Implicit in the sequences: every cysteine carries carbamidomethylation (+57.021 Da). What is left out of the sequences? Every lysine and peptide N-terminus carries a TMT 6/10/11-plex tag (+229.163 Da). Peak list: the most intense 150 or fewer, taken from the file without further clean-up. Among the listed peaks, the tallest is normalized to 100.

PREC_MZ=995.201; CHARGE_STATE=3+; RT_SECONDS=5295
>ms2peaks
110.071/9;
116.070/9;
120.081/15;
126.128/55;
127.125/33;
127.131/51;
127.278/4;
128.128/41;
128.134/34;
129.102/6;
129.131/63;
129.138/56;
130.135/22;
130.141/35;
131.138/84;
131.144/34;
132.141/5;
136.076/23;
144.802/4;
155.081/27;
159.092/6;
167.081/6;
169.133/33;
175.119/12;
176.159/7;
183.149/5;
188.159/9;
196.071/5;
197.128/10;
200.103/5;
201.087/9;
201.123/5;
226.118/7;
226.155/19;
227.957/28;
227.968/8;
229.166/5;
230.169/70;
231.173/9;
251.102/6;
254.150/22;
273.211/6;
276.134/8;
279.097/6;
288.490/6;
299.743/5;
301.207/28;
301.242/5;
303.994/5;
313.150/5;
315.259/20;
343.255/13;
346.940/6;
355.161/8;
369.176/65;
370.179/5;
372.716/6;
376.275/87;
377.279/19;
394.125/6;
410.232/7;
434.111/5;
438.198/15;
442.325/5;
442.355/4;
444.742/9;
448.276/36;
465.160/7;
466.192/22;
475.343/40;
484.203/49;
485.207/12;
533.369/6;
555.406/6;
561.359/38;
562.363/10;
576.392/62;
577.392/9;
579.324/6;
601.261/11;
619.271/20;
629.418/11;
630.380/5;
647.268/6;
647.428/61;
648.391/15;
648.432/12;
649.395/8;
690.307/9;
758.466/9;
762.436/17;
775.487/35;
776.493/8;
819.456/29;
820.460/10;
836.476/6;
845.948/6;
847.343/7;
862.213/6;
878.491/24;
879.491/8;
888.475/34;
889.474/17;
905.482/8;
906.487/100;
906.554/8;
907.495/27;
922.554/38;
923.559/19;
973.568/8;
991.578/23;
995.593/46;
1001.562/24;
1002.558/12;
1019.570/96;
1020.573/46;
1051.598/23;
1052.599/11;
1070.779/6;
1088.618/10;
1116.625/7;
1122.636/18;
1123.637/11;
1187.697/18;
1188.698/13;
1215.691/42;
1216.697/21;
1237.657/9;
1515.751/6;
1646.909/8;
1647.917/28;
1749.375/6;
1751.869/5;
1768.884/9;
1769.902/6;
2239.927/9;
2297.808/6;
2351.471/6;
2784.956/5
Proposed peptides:
* AFLSNGSLPVPGVDDYAEFQATVK (prob. 99%)
Molecular formula: C131[13C]8H213N29[15N]2O41
Backbone bonds with an ion: 19 of 23
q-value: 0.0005
Observed mass: 2982.581 Da
Stretches of unproven order: P11-V13, D14-Y16
Peak assignments:
ion	m/z
b7	906.487
b8	1019.570
y1	376.275
tag reporter	131.138
intact tag	230.169
internal-PGVD	369.176
tag reporter	129.131
y3	576.392
y4	647.428
tag reporter	129.138
tag reporter	126.128
tag reporter	127.131
internal-PGVDD	484.203
b8 iso1	1020.573
b10	1215.691
tag reporter	128.128
y2	475.343
b3	561.359
y6	922.554
b2	448.276
y5	775.487
tag reporter	130.141
tag reporter	128.134
tag reporter	131.144
b7-H2O	888.475
internal-PV-CO	169.133
tag reporter	127.125
b6	819.456
b1	301.207
internal-PG	155.081
b7 iso1	907.495
a7	878.491
b8-H2O	1001.562
a8	991.578
Y immonium	136.076
y7	1051.598
tag reporter	130.135
internal-VPG	254.150
b10 iso1	1216.697
y1 iso1	377.279
y6 iso1	923.559
y8	1122.636
a10	1187.697
b5	762.436
b7-H2O iso1	889.474
b4	648.391
F immonium	120.081
a10 iso1	1188.698
y4 iso1	648.432
b8-H2O iso1	1002.558
internal-PGVDD iso1	485.207
y4-H2O	629.418
y8 iso1	1123.637
y7 iso1	1052.599
b3 iso1	562.363
internal-PV	197.128
b6 iso1	820.460
y14	1768.884
intact tag iso1	231.173
y3 iso1	577.392
y5-NH3	758.466
internal-AE	201.087
internal-FQ	276.134
a7 iso1	879.491
b4 iso1	649.395
y5 iso1	776.493
b9	1116.625
internal-DDYA	465.160
internal-PGVDDY	647.268
internal-DDY	394.125
y14 iso1	1769.902
y11	1515.751
a1	273.211
a3	533.369
internal-DY-CO	251.102
internal-DY	279.097
internal-PGVD iso1	370.179
internal-QA	200.103
y14-NH3	1751.869
b4-H2O	630.380
internal-LS	201.123
tag reporter iso1	132.141

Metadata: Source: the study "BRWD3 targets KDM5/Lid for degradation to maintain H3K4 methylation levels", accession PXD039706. The sample analysed here came from Drosophila melanogaster. The sample: material: embryos; time: 18-24 h after egg laying; extract: anti-HA immunoprecipitation; mixed conditions: BRWD3-HA IP and Oregon-R control IP, 3 replicates each. Digestion enzyme: trypsin. Fragmentation was carried out by HCD, with Orbitrap Fusion as the instrument.